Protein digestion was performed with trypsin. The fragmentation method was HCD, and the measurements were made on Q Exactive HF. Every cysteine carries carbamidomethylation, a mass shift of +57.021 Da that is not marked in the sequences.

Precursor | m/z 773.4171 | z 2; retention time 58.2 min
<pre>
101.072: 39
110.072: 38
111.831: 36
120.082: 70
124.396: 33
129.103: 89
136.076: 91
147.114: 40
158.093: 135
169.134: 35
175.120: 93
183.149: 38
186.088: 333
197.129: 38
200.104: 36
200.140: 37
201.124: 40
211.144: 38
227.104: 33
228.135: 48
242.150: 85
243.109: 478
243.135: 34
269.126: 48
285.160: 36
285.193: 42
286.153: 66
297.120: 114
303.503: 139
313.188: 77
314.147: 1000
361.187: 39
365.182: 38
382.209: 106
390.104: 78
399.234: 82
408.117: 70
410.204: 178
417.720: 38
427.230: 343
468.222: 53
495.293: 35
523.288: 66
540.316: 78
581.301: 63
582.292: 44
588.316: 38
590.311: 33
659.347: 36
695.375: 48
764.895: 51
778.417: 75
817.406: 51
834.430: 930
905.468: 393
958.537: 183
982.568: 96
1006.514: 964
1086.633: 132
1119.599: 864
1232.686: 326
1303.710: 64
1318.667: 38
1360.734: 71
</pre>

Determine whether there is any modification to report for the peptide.
No reportable modification.

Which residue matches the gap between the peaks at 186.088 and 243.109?
It works out to 57.021, which fits glycine (G) (residue mass 57.021).

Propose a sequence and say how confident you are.
NAGAIITAPFGNIMR
Reliability: 99%

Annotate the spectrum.
immonium F (120.082) | a2 (158.093) | y1 (175.120) | b2 (186.088) | internal AGA (200.104) | internal NI-CO (200.140) | internal NI (228.135) | internal GAI (242.150) | b3 (243.109) | a4 (286.153) | b4-NH3 (297.120) | internal AGAI (313.188) | b4 (314.147) | a5 (399.234) | b5-NH3 (410.204) | y7++ (417.720) | b5 (427.230) | b6-NH3 (523.288) | b6 (540.316) | y5 (590.311) | b8-NH3 (695.375) | p-NH3++ (764.895) | y7-NH3 (817.406) | y7 (834.430) | y8 (905.468) | y9 (1006.514) | y10 (1119.599) | y11 (1232.686) | y12 (1303.710) | y13 (1360.734)